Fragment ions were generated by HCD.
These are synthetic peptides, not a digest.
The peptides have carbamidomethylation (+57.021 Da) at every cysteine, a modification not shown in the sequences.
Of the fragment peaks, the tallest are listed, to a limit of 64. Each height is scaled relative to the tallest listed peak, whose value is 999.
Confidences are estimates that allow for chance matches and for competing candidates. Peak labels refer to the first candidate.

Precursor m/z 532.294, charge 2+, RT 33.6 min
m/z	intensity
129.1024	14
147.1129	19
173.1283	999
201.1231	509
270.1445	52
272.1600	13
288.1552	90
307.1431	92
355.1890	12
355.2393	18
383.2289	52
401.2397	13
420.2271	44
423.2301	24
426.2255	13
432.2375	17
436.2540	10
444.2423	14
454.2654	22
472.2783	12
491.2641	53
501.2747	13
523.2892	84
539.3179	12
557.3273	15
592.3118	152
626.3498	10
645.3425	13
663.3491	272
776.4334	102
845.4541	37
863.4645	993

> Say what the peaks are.
147.1129 -> y1 | 307.1431 -> y2 | 420.2271 -> y3 | 491.2641 -> y4 | 592.3118 -> y5 | 663.3491 -> y6 | 776.4334 -> y7 | 863.4645 -> y8 | 432.2375 -> y8²⁺ | 201.1231 -> b2 | 288.1552 -> b3 | 401.2397 -> b4 | 472.2783 -> b5 | 129.1024 -> y1-H2O | 645.3425 -> y6-H2O | 845.4541 -> y8-H2O | 423.2301 -> y8-H2O²⁺ | 270.1445 -> b3-H2O | 383.2289 -> b4-H2O | 454.2654 -> b5-H2O | 626.3498 -> b7-H2O | 173.1283 -> a2 | 523.2892 -> prec-H2O²⁺ | 272.1600 -> internal-SLA

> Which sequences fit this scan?
TVSLATAICK
Assignment confidence: 0.99

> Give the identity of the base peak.
The ion a2 gives the peak at m/z 173.1283; it corresponds to the first 2 residues (TV), charge 1+, minus CO.

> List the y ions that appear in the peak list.
y1, y2, y3, y4, y5, y6, y7 and y8.

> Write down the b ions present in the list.
b2, b3, b4 and b5.

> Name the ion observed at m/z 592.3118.
m/z 592.3118, ion y5, the last 5 residues (TAICK), charge 1+.